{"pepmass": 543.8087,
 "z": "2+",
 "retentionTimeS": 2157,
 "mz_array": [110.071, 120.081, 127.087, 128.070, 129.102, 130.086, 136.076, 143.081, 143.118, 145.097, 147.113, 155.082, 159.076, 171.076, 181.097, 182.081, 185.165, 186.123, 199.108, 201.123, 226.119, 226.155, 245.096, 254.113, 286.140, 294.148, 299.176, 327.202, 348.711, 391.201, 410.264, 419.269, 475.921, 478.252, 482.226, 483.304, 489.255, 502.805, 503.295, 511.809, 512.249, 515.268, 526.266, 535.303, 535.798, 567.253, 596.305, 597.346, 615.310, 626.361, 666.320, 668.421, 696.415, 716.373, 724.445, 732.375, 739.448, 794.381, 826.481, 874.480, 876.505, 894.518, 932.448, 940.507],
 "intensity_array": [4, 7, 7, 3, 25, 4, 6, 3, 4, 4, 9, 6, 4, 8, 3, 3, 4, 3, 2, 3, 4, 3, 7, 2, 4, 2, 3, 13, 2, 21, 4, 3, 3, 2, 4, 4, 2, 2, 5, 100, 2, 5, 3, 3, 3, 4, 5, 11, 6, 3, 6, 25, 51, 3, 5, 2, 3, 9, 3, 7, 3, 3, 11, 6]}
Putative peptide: RVNINVPM(ox)K (99%)
Mods: oxidation on M8
Chemical formula: C46H83N15O13S
Explained intensity: 57%
Backbone bonds with an ion: 5 of 8
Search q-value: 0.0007
Source protein: Cullin-1 (CUL1, Q13616)
Species: Homo sapiens
Residues the ladder does not order: R1-I4
Labelled peaks: 511.809 [prec-CH4SO²⁺], 696.415 [b6], 129.102 [y1-H2O], 668.421 [a6], 391.201 [y3], 327.202 [y3-CH4SO], 597.346 [b5], 147.113 [y1], 940.507 [b8], 130.086 [y1-NH3], 483.304 [b4], 876.505 [b8-CH4SO], 299.176 [b5²⁺], 294.148 [y2], 348.711 [b6²⁺]

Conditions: The sample under study is from Homo sapiens. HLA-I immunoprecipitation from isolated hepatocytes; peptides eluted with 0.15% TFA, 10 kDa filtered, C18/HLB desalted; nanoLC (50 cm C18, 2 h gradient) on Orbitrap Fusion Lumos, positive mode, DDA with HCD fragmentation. Sample conditions: extract: HLA-I bound peptides (immunoprecipitation). Note that the peptides were measured with no protease digestion. Recorded with HCD fragmentation (instrument: Orbitrap Fusion Lumos).